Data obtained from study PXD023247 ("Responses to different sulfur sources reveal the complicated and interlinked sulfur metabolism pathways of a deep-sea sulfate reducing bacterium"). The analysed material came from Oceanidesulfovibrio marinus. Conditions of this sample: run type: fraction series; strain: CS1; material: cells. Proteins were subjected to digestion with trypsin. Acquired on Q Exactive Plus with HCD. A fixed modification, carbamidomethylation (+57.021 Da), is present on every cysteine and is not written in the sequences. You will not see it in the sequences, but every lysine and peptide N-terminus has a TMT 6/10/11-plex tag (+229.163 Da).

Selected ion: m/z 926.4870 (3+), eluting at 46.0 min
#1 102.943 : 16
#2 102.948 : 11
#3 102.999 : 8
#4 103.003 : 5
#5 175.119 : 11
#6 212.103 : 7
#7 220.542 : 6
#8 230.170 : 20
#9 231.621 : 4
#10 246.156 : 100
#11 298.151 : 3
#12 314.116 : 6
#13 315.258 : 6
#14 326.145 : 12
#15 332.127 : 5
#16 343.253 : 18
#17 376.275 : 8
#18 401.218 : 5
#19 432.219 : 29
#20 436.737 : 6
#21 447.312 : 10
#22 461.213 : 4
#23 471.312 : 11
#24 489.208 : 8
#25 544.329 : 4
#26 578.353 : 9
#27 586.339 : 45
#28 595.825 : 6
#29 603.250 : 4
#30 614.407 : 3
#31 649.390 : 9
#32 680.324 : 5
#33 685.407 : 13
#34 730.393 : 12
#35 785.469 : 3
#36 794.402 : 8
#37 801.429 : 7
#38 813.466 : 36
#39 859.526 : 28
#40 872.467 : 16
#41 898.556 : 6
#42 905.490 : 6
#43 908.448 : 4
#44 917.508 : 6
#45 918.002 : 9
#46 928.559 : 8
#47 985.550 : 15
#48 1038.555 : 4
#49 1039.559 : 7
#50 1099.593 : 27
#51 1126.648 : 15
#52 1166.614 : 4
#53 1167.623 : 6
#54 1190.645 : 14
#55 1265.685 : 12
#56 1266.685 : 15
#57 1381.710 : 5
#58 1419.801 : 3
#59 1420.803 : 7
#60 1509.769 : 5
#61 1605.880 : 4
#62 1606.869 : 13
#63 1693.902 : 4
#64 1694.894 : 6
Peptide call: GSGIADAALNPNNYPSM[Oxidation]PLAMAK, probability 0.99
Mods: oxidation on M17
Elemental formula: C115[13C]8H199N29[15N]2O37S2
Mass error: +3.5 ppm
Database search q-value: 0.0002
Source protein: L-lactate permease (DQK91_10485, A0A6P1ZGV4)
Location: 429-451
Explained peaks: 230.17 -> whole tag | 314.12 -> int(PSM[Oxidation]-H2O) | 326.15 -> int(NPN) | 332.13 -> int(PSM[Oxidation]) | 376.28 -> y1 | 447.31 -> y2 | 489.21 -> int(PNNY) | 544.33 -> b4 | 578.35 -> y3 | 595.83 -> y9++ | 649.39 -> y4 | 730.39 -> b6 | 801.43 -> b7 | 859.53 -> y6 | 872.47 -> b8 | 985.55 -> b9 | 1099.59 -> b10 | 1126.65 -> y9-CH4SO | 1190.65 -> y9
Likely interfering peptide: LQDVQLPPALDADAR, charge 2, m/z 926.01; its peaks: 175.12 -> y1 | 246.16 -> y2 | 432.22 -> y4 | 471.31 -> b2 | 586.34 -> b3 | 685.41 -> b4 | 813.47 -> b5 | 1038.56 -> y10 | 1166.61 -> y11 | 1265.69 -> y12 | 1419.80 -> b11